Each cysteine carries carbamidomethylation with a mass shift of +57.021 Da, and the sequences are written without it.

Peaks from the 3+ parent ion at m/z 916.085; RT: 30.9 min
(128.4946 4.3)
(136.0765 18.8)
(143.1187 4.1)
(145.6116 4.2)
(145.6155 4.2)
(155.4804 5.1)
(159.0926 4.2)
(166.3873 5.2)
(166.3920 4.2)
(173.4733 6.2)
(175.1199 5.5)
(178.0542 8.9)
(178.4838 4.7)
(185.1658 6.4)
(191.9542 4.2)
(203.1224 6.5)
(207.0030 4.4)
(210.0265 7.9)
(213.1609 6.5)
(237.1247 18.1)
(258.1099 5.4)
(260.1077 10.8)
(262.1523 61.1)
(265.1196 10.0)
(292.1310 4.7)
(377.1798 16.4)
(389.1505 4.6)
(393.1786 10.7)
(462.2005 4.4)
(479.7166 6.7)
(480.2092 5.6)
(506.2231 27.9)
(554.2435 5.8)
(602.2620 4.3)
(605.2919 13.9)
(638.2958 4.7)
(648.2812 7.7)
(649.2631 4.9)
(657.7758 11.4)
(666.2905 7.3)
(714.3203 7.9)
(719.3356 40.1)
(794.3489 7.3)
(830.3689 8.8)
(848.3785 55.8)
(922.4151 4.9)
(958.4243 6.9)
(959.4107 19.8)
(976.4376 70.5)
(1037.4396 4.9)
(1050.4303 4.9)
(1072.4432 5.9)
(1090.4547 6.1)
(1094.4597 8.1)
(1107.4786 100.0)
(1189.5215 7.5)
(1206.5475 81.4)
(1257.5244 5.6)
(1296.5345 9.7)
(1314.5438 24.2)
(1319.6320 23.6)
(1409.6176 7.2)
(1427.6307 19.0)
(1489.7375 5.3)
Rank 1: TYQSWQQDGYGLIVMQENVEDSR [0.99]
PTMs: none; Monoisotopic mass: 2745.2341 Da; Matched intensity: 88%; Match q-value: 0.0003; Protein's organism: Kuenenia stuttgartiensis; Measured neutral mass: 2745.233 Da; Residues the ladder does not order: T1-Y2
Explained peaks: y(1) = 175.1199 | y(2) = 262.1523 | y(3) = 377.1798 | y(4) = 506.2231 | y(5) = 605.2919 | y(6) = 719.3356 | y(7) = 848.3785 | y(8) = 976.4376 | y(9) = 1107.4786 | y(9)++ = 554.2435 | y(10) = 1206.5475 | y(11) = 1319.6320 | y(13) = 1489.7375 | b(2) = 265.1196 | b(3) = 393.1786 | b(4) = 480.2092 | b(5) = 666.2905 | b(6) = 794.3489 | b(7) = 922.4151 | b(8) = 1037.4396 | b(9) = 1094.4597 | b(10) = 1257.5244 | b(11) = 1314.5438 | b(12) = 1427.6307 | y(7)-H2O = 830.3689 | y(8)-H2O = 958.4243 | y(8)-NH3 = 959.4107 | y(8)-H2O++ = 479.7166 | y(9)-NH3 = 1090.4547 | y(10)-NH3 = 1189.5215 | b(4)-H2O = 462.2005 | b(5)-H2O = 648.2812 | b(5)-NH3 = 649.2631 | b(11)-H2O = 1296.5345 | b(12)-H2O = 1409.6176 | a(2) = 237.1247 | a(5) = 638.2958 | internal-IV-CO = 185.1658 | internal-IV = 213.1609 | internal-QE = 258.1099 | internal-MQ = 260.1077 | internal-YQ = 292.1310 | internal-MQE = 389.1505 | Imm-Y = 136.0765 | Imm-W = 159.0926

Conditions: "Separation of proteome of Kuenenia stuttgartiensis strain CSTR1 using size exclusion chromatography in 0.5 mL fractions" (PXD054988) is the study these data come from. The sample was sourced from Candidatus Kuenenia stuttgartensis. Sample conditions: run type: fraction series; strain: CSTR1; material: cell extract; extract: size exclusion fraction F3 (0.5 mL); fraction: F3. Proteins were cut into peptides with trypsin. Note that the data were acquired on Orbitrap Fusion with HCD fragmentation.